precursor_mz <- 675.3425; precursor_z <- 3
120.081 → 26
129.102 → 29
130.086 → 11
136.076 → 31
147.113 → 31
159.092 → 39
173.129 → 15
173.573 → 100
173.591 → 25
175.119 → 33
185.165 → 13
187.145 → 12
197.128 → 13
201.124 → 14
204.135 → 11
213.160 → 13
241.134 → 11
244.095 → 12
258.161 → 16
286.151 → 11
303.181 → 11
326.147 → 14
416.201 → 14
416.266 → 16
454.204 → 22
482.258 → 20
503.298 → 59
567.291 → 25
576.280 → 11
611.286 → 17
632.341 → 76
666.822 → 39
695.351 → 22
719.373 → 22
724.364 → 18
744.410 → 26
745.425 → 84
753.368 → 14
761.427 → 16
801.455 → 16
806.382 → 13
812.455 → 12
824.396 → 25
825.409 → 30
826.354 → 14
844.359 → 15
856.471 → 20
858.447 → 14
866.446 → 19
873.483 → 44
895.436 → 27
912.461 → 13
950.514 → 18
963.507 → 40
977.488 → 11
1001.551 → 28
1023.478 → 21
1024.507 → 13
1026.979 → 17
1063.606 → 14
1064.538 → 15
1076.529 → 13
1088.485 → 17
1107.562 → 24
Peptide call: TSHQLQEAQQQLESLQR
Confidence: 0.99
Next best: n/a
Mods: none | Elemental formula: C83H138N28O31 | Mass error: -1.3 ppm | Share of listed intensity explained: 35% | Backbone bonds with an ion: 14 of 16 | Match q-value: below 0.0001 | Organism: Mus musculus | Observed mass: 2023.006 Da | Stretches of unproven order: T1-H3
Marked peaks: y1 175.119; y2-NH3 286.151; y2 303.181; b3 326.147; y3 416.266; b4 454.204; y4 503.298; b5 567.291; b10++ 576.280; y5 632.341; b6 695.351; y6 745.425; b7-H2O 806.382; b7 824.396; y7 873.483; b8 895.436; y8 1001.551

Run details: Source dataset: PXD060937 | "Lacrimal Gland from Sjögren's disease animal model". The sample was sourced from Mus musculus. Proteolysis: trypsin. Which instrument and fragmentation? Orbitrap Fusion ETD and HCD.